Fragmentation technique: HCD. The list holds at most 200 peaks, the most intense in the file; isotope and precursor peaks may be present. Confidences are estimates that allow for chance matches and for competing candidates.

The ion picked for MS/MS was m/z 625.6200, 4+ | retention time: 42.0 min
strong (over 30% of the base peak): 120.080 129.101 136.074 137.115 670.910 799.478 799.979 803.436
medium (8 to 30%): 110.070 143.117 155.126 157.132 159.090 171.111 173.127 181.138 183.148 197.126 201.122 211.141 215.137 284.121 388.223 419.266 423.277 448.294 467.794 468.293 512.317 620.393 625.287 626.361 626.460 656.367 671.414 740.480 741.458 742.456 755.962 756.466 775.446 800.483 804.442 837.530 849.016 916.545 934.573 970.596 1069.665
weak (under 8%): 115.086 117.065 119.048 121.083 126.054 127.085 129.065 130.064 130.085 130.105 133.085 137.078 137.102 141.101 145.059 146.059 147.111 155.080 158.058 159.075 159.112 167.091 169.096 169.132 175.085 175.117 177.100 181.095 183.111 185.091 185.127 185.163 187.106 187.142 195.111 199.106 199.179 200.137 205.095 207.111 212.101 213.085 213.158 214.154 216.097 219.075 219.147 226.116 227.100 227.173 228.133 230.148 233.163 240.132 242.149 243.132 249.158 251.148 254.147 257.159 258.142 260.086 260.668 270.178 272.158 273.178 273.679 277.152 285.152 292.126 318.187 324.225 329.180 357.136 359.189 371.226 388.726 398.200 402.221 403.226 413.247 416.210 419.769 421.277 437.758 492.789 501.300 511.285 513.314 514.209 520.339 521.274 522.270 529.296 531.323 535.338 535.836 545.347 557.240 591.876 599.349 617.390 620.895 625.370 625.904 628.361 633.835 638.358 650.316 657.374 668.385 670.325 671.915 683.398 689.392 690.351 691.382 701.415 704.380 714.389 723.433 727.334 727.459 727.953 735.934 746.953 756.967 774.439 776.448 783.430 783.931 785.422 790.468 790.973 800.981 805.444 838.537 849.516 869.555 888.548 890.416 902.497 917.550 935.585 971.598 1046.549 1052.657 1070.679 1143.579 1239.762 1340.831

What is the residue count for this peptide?
It contains 26 residues.

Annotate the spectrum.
{"147.111": "y1", "403.226": "y4", "531.323": "y5", "741.458": "y7", "371.226": "y7^2", "869.555": "y8", "970.596": "y9", "1069.665": "y10", "535.338": "y10^2", "591.876": "y11^2", "1239.762": "y12", "620.393": "y12^2", "1340.831": "y13", "670.910": "y13^2", "727.459": "y14^2", "755.962": "y15^2", "799.478": "y16^2", "849.016": "y17^2", "413.247": "b5", "512.317": "b6", "599.349": "b7", "656.367": "b8", "803.436": "b9", "402.221": "b9^2", "902.497": "b10", "1046.549": "b12", "129.101": "y1-H2O", "130.085": "y1-NH3", "257.159": "y2-H2O", "258.142": "y2-NH3", "329.180": "y3-NH3", "746.953": "y15-H2O^2", "790.468": "y16-H2O^2", "226.116": "b3-NH3", "638.358": "b8-H2O", "785.422": "b9-H2O", "775.446": "a9", "254.147": "int GIT-H2O", "270.178": "int GLV", "272.158": "int GIT", "292.126": "int SGF", "359.189": "int SGIT", "120.080": "imm(F)", "121.083": "imm(F)+i", "130.105": "y1-H2O+i", "535.836": "y10^2+i", "620.895": "y12^2+i", "657.374": "b8+i", "671.414": "y13^2+i", "671.915": "y13^2+2i", "742.456": "y7+i", "756.466": "y15^2+i", "756.967": "y15^2+2i", "776.448": "a9+i", "790.973": "y16-H2O^2+i", "799.979": "y16^2+i", "800.483": "y16^2+2i", "800.981": "y16^2+3i", "804.442": "b9+i", "805.444": "b9+2i", "849.516": "y17^2+i", "971.598": "y9+i"}

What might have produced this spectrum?
GGKGLVSGFVSGITGIVTKPIKGAQK (0.99)